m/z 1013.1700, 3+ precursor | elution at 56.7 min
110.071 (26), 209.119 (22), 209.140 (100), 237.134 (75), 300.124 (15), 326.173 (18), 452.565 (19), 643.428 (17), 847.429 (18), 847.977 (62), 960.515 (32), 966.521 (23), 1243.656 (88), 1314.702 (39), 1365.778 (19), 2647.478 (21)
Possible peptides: {"HVSPAGAAVGIPLSEDEAKVC[Carbamidomethyl]M[Oxidation]VYDLYK selected as M+2": "60%"}
Annotation: 209.140 a2 | 237.134 b2 | 960.515 b11 | 110.071 immonium H | 847.429 b10

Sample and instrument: Sample source (organism): Homo sapiens. Conditions of this sample: run type: fraction series; material: kidney cortex biopsy, pooled; fraction: gel slice 11. Digestion was done with trypsin. Instrument of acquisition: Q Exactive HF.